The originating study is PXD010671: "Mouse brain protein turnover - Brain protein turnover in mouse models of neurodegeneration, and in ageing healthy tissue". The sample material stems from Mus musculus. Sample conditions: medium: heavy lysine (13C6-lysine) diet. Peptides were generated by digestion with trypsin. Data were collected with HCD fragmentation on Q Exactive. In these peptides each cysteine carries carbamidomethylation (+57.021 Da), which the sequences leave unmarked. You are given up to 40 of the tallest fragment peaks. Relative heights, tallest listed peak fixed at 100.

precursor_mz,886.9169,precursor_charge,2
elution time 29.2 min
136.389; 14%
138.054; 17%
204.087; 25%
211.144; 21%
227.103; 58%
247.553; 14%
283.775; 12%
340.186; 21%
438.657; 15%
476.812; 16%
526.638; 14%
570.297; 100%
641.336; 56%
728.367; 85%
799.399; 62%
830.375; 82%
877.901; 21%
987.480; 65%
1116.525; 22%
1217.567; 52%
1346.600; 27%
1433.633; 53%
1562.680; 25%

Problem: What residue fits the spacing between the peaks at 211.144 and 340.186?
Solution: The gap is 129.042, which matches glutamate (E), residue mass 129.043.

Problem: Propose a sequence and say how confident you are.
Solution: IPESETESTASAPNSPR (99%)

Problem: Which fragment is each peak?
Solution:
* 570.30 = y5
* 641.34 = y6
* 728.37 = y7
* 799.40 = y8
* 987.48 = y10
* 1116.53 = y11
* 1217.57 = y12
* 1346.60 = y13
* 1433.63 = y14
* 1562.68 = y15
* 830.38 = y16^2
* 211.14 = b2
* 340.19 = b3
* 877.90 = precursor-H2O^2
* 227.10 = internal PE